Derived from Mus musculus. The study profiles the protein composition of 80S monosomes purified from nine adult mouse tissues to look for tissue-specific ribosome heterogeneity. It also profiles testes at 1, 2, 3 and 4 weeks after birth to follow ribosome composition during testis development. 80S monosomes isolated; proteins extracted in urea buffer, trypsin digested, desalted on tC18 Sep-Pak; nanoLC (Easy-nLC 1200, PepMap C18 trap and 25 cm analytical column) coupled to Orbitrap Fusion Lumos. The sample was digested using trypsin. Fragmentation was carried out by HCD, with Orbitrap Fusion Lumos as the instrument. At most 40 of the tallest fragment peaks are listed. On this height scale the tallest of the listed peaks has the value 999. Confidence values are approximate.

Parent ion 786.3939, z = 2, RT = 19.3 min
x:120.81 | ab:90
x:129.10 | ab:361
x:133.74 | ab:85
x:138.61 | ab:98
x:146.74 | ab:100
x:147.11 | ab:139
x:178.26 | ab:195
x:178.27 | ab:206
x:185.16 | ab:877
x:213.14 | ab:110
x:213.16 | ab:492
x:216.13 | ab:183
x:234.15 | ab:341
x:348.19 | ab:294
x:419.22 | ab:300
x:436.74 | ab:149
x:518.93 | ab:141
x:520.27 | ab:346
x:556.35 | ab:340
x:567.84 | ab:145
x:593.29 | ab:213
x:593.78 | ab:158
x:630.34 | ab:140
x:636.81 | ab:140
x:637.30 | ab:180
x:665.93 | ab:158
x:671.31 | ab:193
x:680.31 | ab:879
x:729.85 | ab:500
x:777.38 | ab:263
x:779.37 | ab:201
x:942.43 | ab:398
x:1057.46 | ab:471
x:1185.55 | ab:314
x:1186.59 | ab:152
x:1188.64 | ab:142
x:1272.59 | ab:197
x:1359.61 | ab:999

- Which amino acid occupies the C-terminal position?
  Lysine (K).

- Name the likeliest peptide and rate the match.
  1. IVSSKDYC[Carbamidomethyl]VTANSK (0.90)

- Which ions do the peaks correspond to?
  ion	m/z
y(1)-H2O	129.10
y(1)	147.11
a(2)	185.16
b(2)	213.16
y(2)-H2O	216.13
y(2)	234.15
y(3)	348.19
y(4)	419.22
y(5)	520.27
b(6)	630.34
y(12)-H2O(2+)	671.31
y(12)(2+)	680.31
y(13)(2+)	729.85
p-H2O(2+)	777.38
y(7)	779.37
y(8)	942.43
y(9)	1057.46
y(10)	1185.55
y(11)	1272.59
y(12)	1359.61